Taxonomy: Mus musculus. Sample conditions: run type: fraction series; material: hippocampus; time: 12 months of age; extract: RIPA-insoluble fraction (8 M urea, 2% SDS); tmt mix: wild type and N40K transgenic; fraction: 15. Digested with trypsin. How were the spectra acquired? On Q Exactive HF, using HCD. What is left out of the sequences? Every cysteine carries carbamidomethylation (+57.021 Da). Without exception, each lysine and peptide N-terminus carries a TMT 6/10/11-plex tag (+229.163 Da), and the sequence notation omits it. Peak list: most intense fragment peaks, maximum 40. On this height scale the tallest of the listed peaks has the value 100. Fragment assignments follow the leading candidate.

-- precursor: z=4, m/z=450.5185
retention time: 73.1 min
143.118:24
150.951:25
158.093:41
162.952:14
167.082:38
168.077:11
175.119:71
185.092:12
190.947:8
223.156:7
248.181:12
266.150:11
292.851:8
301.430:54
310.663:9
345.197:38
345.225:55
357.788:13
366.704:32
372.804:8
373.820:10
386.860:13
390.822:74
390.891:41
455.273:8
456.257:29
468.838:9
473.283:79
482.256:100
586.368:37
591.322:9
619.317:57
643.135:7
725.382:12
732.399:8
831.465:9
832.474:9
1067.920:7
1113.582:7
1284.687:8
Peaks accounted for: {"y1-NH3+": 158.093, "PS-H2O internal": 167.082, "y1+": 175.119, "PS internal": 185.092, "b1+": 345.197, "y3+": 345.225, "b4++": 366.704, "y4-H2O+": 455.273, "y4-NH3+": 456.257, "y4+": 473.283, "b2+": 482.256, "y5+": 586.368, "a3+": 591.322, "b3+": 619.317, "b4+": 732.399, "b5+": 831.465, "b5+ isotope": 832.474}
Proposed peptides:
* DHHLVVPSVLQGLR [99%]
Calculated mass: 1798.0416 Da | Mass error: +1.8 ppm | Matched intensity: 62% | Residues whose order the peaks leave open: V6-V9, G12-L13